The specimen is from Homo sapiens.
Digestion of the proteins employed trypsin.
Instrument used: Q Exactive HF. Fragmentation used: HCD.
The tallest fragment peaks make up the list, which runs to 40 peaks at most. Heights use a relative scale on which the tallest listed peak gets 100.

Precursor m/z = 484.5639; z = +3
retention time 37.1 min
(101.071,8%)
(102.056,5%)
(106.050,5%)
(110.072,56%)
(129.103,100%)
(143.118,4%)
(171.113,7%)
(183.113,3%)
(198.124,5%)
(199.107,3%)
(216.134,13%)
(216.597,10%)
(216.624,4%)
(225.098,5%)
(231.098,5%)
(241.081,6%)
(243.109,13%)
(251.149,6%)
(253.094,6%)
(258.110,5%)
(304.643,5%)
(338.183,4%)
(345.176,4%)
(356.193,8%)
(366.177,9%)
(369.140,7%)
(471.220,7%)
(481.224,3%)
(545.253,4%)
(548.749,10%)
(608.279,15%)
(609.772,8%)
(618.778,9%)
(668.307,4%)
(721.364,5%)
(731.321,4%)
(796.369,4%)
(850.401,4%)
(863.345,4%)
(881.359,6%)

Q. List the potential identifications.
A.
#1 SKEEQELHDIHS | confident

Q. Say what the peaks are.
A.
* 101.071 = immonium Q
* 102.056 = immonium E
* 106.050 = y1+
* 110.072 = immonium H
* 198.124 = b2-H2O+
* 199.107 = b2-NH3+
* 216.134 = b2+
* 225.098 = y2-H2O+
* 243.109 = y2+
* 251.149 = int(LH)
* 253.094 = int(HD)
* 258.110 = int(EQ)
* 304.643 = y5++
* 338.183 = y3-H2O+
* 345.176 = b3+
* 356.193 = y3+
* 366.177 = int(LHD)
* 471.220 = y4+
* 481.224 = y8-NH3++
* 545.253 = y9-H2O++
* 548.749 = b9++
* 608.279 = y5+
* 609.772 = y10-H2O++
* 618.778 = y10++
* 721.364 = y6+
* 731.321 = b6+
* 850.401 = y7+

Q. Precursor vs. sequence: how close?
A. Error in ppm: +0.7 (calculated m/z 484.5636).

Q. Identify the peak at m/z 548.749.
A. Ion: b9++. m/z: 548.749. Corresponds to the first 9 residues (SKEEQELHD), charge 2+.

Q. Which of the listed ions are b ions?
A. b2, b3, b6 and b9.

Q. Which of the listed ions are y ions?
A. y1, y2, y3, y4, y5, y6, y7 and y10.